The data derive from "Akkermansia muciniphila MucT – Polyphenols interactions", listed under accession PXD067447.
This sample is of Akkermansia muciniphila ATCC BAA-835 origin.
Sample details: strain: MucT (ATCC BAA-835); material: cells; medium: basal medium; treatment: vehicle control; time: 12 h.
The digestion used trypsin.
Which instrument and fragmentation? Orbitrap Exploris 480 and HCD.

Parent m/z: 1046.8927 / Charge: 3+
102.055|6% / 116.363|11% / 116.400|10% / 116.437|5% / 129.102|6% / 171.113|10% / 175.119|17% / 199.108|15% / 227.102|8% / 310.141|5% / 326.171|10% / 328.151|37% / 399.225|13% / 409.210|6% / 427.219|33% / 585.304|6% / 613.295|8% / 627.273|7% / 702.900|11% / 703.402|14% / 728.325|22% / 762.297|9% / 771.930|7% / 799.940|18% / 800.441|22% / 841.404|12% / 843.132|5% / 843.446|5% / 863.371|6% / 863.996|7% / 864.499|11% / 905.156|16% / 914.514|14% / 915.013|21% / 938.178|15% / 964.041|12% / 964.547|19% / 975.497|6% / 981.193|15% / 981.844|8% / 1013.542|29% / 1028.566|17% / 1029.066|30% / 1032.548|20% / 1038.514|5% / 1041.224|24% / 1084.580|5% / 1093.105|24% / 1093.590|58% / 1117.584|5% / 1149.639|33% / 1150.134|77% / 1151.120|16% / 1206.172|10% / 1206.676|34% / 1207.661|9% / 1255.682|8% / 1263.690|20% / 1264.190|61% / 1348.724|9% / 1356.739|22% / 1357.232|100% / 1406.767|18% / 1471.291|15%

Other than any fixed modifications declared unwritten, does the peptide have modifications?
No reportable modification.

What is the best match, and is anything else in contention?
TPEVWDILEEVTKGHPVMLNRAPTLHR
Conf.: 99%

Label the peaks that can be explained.
m/z 1150.134: y20++ isotope
m/z 328.151: b3
m/z 427.219: b4
m/z 1149.639: y20++
m/z 1029.066: y18++ isotope
m/z 1093.105: y19++
m/z 1041.224: parent-NH3+++
m/z 1356.739: y23++
m/z 800.441: y14++ isotope
m/z 728.325: b6
m/z 915.013: y16++ isotope
m/z 1263.690: y22++
m/z 964.547: y8
m/z 799.940: y14++
m/z 1028.566: y18++
m/z 175.119: y1
m/z 199.108: b2
m/z 914.514: y16++
m/z 703.402: y12++ isotope
m/z 399.225: a4
m/z 841.404: b7
m/z 964.041: y17++
m/z 702.900: y12++
m/z 864.499: y15++ isotope
m/z 326.171: internal PEV
m/z 171.113: a2
m/z 1206.172: y21++
m/z 1348.724: b24-H2O++
m/z 613.295: b5
m/z 863.996: y15++
m/z 627.273: internal PEVWD
m/z 102.055: immonium E
m/z 409.210: b4-H2O
m/z 585.304: a5
m/z 1084.580: y19-NH3++
m/z 310.141: b3-H2O